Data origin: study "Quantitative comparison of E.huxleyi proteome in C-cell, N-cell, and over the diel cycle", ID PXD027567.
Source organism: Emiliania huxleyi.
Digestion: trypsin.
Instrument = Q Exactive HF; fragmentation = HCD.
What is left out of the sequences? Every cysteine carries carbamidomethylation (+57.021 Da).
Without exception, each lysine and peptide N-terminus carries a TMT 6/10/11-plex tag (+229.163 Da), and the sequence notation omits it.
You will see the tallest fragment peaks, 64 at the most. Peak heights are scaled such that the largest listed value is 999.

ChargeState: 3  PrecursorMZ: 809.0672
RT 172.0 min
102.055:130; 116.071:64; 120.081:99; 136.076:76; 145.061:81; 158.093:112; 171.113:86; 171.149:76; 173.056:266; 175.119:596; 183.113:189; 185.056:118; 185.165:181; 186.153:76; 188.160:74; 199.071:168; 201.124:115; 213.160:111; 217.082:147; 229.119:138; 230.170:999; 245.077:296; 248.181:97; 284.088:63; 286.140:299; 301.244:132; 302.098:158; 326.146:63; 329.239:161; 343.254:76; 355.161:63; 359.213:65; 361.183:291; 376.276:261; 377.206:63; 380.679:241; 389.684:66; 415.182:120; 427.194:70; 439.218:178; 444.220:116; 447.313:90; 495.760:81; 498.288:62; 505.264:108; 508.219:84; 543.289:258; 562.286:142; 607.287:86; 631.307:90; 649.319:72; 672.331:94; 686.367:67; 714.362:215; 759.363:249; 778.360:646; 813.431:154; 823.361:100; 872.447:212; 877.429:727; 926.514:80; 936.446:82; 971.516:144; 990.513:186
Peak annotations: 102.055 immonium E, 158.093 y(1)-NH3+, 175.119 y(1)+, 230.170 whole tag, 284.088 int(GDE-H2O), 286.140 int(LGD), 302.098 int(GDE), 361.183 y(3)+, 377.206 b(1)+, 415.182 int(LGDE), 444.220 y(4)-CH4SO+, 498.288 b(4)-CH4SO+, 505.264 b(3)+, 508.219 y(4)+, 543.289 y(5)-CH4SO+, 562.286 b(4)+, 607.287 y(5)+, 631.307 b(5)-H2O+, 649.319 b(5)+, 672.331 y(6)-CH4SO+, 714.362 b(6)-CH4SO+, 759.363 y(7)-CH4SO+, 778.360 b(6)+, 813.431 b(7)-CH4SO+, 823.361 y(7)+, 872.447 y(8)-CH4SO+, 877.429 b(7)+, 926.514 b(8)-CH4SO+, 936.446 y(8)+, 971.516 y(9)-CH4SO+, 990.513 b(8)+
Assignment: M[+15.9949]GAGSEVLGDEVVISEVM[+15.9949]GER (0.99)
Molecular formula: C97[13C]4H170N25[15N]O38S2; Calculated mass: 2424.1715 Da; Precursor mass error: +3.4 ppm; Share of listed intensity explained: 62%; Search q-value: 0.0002; Species: Emiliania huxleyi; Measured neutral mass: 2424.180 Da; Residues the ladder does not order: G2-A3, G9-V13, S15-E16, G19-E20